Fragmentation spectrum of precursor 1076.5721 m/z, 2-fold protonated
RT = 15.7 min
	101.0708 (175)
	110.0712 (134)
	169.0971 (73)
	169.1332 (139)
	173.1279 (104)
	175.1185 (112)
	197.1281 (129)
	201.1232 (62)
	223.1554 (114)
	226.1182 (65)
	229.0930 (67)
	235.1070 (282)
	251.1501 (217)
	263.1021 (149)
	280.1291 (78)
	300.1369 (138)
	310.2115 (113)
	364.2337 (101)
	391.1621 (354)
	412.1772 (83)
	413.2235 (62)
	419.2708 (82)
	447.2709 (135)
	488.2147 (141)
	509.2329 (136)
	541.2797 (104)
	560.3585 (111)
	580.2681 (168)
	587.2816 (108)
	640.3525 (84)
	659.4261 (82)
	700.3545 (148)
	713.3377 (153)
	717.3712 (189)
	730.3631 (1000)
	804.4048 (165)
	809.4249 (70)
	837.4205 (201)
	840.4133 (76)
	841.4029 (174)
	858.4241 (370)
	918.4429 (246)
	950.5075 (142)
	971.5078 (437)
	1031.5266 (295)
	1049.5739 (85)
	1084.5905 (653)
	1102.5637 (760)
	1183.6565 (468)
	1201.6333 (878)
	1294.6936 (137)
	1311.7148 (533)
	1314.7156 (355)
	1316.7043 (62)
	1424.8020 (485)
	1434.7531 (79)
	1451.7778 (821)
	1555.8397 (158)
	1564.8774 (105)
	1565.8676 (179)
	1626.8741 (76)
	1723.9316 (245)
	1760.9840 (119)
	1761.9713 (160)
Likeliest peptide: SLNNPAMLQVLLQPQLC[Carbamidomethyl]GR
Posterior probability: 99%
Runners-up: none
Modifications: carbamidomethylation on C17; Elemental formula: C92H158N28O27S2; Calculated monoisotopic mass: 2151.1293 Da; Precursor error: +0.2 ppm; Neutral mass: 2151.130 Da
Labelled peaks: 101.0708 = immonium Q; 169.0971 = internal PA; 173.1279 = a2; 175.1185 = y1; 201.1232 = b2; 226.1182 = internal QP; 229.0930 = internal NN; 300.1369 = internal PAM; 412.1772 = b4-NH3; 413.2235 = internal PAML; 509.2329 = b5-NH3; 541.2797 = internal PAMLQ; 580.2681 = b6-NH3; 713.3377 = y6-NH3; 730.3631 = y6; 841.4029 = y7-NH3; 858.4241 = y7; 971.5078 = y8; 1084.5905 = y9; 1183.6565 = y10; 1311.7148 = y11; 1424.8020 = y12; 1555.8397 = y13; 1626.8741 = y14; 1723.9316 = y15; 1760.9840 = b16

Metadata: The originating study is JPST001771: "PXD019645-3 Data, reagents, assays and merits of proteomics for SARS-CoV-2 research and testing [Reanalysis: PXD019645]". The study provides deep proteomes of cell line models used in SARS-CoV-2 research (Calu-3, Caco-2, ACE2-transfected A549, Vero E6) and follows proteome changes upon SARS-CoV-2 infection of Vero E6 cells. It also builds spectral libraries for DIA and PRM assays of viral proteins. Sample details: material: cells. Proteolytic enzyme: trypsin. The mass spectrometer used for acquisition was Orbitrap Fusion Lumos.